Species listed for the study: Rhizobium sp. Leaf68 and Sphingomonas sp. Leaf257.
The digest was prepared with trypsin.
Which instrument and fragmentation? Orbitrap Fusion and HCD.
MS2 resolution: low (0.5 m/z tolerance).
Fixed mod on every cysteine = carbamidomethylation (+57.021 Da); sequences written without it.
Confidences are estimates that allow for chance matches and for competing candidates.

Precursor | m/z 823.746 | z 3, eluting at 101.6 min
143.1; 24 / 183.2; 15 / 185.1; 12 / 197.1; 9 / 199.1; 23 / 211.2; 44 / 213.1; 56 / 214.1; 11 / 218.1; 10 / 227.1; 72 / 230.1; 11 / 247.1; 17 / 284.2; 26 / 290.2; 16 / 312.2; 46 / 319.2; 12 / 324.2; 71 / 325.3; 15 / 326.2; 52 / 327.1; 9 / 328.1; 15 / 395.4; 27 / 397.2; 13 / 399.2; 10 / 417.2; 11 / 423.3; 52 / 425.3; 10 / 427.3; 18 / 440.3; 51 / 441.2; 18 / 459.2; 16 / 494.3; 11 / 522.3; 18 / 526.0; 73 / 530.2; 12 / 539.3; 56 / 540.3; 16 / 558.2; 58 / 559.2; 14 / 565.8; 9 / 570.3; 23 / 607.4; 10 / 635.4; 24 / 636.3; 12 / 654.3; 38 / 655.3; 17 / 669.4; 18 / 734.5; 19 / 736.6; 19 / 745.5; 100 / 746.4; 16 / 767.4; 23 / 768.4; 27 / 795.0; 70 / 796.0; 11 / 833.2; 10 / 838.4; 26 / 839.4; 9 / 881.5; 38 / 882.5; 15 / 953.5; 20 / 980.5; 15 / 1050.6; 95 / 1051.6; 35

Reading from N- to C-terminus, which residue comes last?
K (lysine).

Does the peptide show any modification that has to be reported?
Negative.

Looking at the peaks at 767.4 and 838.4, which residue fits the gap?
Taking the difference yields 71.0, in agreement with alanine (A), residue mass 71.0.

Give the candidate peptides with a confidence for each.
MDPDVPLIVPEVNPDAIDGYTAK, very strong, 99%

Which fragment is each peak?
y2 (218.1), b2 (247.1), y3 (319.2), b4 (459.2), y5-NH3 (522.3), y10^2+ (526.0), a5 (530.2), y5 (539.3), b5 (558.2), b5 isotope (559.2), y6 (654.3), y14^2+ (745.5), y7 (767.4), b7 (768.4), y15^2+ (795.0), y8 (838.4), y8 isotope (839.4), b8 (881.5), b8 isotope (882.5), y9 (953.5), b9 (980.5), y10 (1050.6), y10 isotope (1051.6)